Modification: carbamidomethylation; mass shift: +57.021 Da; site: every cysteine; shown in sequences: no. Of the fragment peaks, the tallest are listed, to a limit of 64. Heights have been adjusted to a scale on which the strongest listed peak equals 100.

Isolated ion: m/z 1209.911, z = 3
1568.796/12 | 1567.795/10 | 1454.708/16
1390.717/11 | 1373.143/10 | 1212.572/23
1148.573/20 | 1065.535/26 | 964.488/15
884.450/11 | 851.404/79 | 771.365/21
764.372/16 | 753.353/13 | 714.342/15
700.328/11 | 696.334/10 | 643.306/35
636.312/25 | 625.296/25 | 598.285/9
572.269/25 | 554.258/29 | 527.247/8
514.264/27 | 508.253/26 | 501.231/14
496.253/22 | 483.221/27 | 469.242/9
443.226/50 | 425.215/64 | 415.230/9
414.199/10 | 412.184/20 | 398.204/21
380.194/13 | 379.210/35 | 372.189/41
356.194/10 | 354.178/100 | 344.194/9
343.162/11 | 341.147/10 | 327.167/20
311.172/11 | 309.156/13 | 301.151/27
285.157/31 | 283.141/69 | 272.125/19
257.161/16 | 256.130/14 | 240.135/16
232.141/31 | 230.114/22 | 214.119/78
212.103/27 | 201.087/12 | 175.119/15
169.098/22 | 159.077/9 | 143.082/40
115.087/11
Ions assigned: {"y1": 175.119, "y2": 232.141, "y3": 379.210, "y4": 508.253, "y5": 636.312, "y6": 764.372, "y7": 851.404, "y8": 964.488, "y9": 1065.535, "y10": 1212.572, "y11": 1454.708, "y12": 1567.795, "b2": 143.082, "b3": 214.119, "b4": 285.157, "b5": 372.189, "b6": 443.226, "b7": 514.264, "b8": 643.306, "b9": 714.342, "b10": 771.365, "b11": 884.450, "y10-64": 1148.573, "y11-64": 1390.717, "b5-18": 354.178, "b6-18": 425.215, "b7-18": 496.253, "b8-18": 625.296, "b9-18": 696.334, "b10-18": 753.353, "a2": 115.087, "a4": 257.161, "a5": 344.194, "a6": 415.230, "AS internal": 159.077, "AE internal": 201.087, "AAS-18 internal": 212.103, "AAS internal": 230.114, "AAE internal": 272.125, "AAAS internal": 301.151, "AAEA internal": 343.162, "y12 M+1": 1568.796}
Top candidate: AAAASAAEAGIATTGTEDSDDALLK[GG]M[Oxidation]TISQQEFGR
ID confidence: very strong
Elemental formula: C149H243N43O60S
Calculated monoisotopic mass: 3626.7006 Da
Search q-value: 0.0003
Protein match: 26S proteasome non-ATPase regulatory subunit 4 (PSMD4, P55036)
Location: 238-272
Species: Homo sapiens

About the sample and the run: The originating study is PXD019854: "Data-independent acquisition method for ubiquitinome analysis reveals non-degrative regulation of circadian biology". Taxonomy: Homo sapiens. Experimental condition: strain: U2OS; material: cells; treatment: MG132 (proteasome inhibitor); dose: 10 µM; time: 4 h; medium: DMEM with 10% fetal bovine serum; extract: diGly (K-ε-GG) antibody enrichment; fraction: pool P2. Protein digestion was performed with trypsin. The fragmentation method was HCD, and the measurements were made on Q Exactive.